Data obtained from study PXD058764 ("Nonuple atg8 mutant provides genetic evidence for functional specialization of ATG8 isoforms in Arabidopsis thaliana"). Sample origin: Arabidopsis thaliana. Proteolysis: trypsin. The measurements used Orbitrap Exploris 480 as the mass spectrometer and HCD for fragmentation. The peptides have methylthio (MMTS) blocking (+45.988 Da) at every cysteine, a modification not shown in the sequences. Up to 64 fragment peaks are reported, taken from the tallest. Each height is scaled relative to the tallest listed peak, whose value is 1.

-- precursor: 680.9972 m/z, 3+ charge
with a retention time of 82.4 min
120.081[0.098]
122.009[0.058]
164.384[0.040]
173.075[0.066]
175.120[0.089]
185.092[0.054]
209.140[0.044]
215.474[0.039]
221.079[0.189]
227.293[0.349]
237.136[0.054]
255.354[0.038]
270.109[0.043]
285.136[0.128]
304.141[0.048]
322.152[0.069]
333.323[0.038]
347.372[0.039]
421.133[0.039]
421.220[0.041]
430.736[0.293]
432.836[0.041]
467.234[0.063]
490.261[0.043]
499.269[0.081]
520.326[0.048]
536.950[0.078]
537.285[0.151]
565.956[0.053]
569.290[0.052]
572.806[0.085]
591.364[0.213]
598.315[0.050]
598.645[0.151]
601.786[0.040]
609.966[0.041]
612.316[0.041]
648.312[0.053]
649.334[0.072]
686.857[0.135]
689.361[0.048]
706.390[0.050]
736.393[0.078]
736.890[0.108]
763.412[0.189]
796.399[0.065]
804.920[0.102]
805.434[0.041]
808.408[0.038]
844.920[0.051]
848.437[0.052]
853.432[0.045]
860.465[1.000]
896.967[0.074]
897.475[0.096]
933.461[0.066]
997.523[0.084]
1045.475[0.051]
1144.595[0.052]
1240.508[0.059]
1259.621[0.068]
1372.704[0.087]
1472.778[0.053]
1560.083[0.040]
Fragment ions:
m/z 120.08: immonium F
m/z 175.12: y(1)
m/z 185.09: internal-PS
m/z 209.14: internal-HV-CO
m/z 221.08: a(2)
m/z 237.14: internal-HV
m/z 270.11: internal-PGD
m/z 285.14: internal-FH
m/z 304.14: internal-PSH-H2O
m/z 322.15: internal-PSH
m/z 421.22: internal-PSHV
m/z 430.74: y(8)++
m/z 490.26: y(9)-H2O++
m/z 499.27: y(9)++
m/z 520.33: y(4)
m/z 565.96: y(15)+++
m/z 572.81: y(10)++
m/z 591.36: y(5)
m/z 598.32: y(16)+++
m/z 649.33: internal-PSHVLD
m/z 686.86: y(12)++
m/z 689.36: y(6)-NH3
m/z 706.39: y(6)
m/z 736.39: y(13)++
m/z 736.89: y(13)++ isotope
m/z 763.41: y(7)
m/z 804.92: y(14)++
m/z 848.44: y(15)++
m/z 860.47: y(8)
m/z 896.97: y(16)++
m/z 897.48: y(16)++ isotope
m/z 997.52: y(9)
m/z 1144.60: y(10)
m/z 1259.62: y(11)
m/z 1372.70: y(12)
Ranking:
  VCPSHVLDFHPGDAFVVR (almost certain)
Explained intensity: 68% | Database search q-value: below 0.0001 | Neutral mass: 2039.970 Da